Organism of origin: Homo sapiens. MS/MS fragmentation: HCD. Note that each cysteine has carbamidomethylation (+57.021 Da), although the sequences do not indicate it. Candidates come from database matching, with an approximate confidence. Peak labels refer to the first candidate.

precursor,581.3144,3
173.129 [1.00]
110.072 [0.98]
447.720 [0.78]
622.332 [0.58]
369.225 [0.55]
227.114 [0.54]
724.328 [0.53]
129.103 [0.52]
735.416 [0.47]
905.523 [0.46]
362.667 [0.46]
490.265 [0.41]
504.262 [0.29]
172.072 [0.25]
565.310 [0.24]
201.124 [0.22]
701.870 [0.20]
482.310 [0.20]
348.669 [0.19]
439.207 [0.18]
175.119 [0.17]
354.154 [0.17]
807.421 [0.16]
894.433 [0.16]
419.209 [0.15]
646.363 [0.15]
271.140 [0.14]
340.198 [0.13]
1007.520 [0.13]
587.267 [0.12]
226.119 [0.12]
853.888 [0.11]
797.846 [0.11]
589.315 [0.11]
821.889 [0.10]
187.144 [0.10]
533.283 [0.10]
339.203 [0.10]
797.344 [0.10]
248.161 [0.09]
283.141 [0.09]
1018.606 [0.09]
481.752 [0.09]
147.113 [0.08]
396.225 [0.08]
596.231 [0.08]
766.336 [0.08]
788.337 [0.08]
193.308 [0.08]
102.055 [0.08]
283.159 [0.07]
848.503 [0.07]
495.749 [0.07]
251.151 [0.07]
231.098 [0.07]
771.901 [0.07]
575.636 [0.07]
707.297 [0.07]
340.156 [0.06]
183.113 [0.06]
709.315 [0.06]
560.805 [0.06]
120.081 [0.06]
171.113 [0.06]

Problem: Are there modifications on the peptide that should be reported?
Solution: No, none to report.

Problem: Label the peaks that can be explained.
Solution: 102.055 is imm. E, 110.072 is imm. H, 171.113 is LG internal, 183.113 is b2-NH3, 226.119 is y4-NH3++, 227.114 is y2, 251.151 is HL internal, 283.141 is GPQ internal, 283.159 is y5++, 339.203 is PQL internal, 340.198 is y3, 354.154 is b6-NH3++, 362.667 is b6++, 396.225 is LGPQ internal, 419.209 is b7++, 439.207 is b8-NH3++, 447.720 is b8++, 495.749 is b9-NH3++, 504.262 is b9++, 560.805 is b10++, 565.310 is y5, 575.636 is precursor-NH3+++, 587.267 is b5, 589.315 is b11++, 622.332 is y6, 701.870 is b13++, 707.297 is b6-NH3, 724.328 is b6, 735.416 is y7, 771.901 is y14++, 807.421 is y15++, 848.503 is y8, 894.433 is b8, 905.523 is y9, 1007.520 is b9, 1018.606 is y10

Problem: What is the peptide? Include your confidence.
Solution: KAEEEHLGILGPQLHA (prob. 99%)